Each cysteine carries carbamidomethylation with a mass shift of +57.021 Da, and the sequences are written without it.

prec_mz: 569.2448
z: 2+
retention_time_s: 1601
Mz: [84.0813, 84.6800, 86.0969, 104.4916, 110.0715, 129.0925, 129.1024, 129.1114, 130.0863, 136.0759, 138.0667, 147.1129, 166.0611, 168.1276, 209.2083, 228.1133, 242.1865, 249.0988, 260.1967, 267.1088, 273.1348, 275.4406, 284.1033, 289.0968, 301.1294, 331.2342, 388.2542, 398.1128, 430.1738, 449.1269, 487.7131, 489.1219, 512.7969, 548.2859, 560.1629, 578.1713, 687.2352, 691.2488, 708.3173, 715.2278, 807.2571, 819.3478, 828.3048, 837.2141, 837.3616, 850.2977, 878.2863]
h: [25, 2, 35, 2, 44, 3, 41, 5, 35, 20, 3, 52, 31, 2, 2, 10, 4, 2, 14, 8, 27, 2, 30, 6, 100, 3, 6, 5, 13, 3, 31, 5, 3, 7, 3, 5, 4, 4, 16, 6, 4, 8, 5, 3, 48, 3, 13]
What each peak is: imm(K-NH3) (84.0813); imm(L/I) (86.0969); imm(H) (110.0715); y1-H2O (129.1024); y1-NH3 (130.0863); imm(Y) (136.0759); y1 (147.1129); y2-H2O (242.1865); int. HE-H2O (249.0988); y2 (260.1967); int. HE (267.1088); a2 (273.1348); int. CGA (289.0968); b2 (301.1294); y3 (331.2342); y4 (388.2542); b3 (430.1738); int. CCGA (449.1269); y8 2+ (487.7131); y5 (548.2859); y6 (708.3173); b6 (807.2571); y7-H2O (819.3478); y7 (837.3616); a7 (850.2977); b7 (878.2863)
Candidate: YHECCGALK
Match probability: 0.99
Calculated monoisotopic mass: 1136.4743 Da | Error: +0.7 ppm | Protein's organism: Chlamydomonas reinhardtii | Order taken from the database: none

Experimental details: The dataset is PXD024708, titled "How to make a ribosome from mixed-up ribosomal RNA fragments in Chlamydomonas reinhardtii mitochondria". In terms of species, the sample is from Chlamydomonas reinhardtii. Methanol/ammonium acetate precipitation, DTT reduction, iodoacetamide alkylation, trypsin digestion; nanoLC (C18, 160 min gradient) on Q Exactive Plus, positive mode DDA, HCD top10. For digestion, trypsin was used.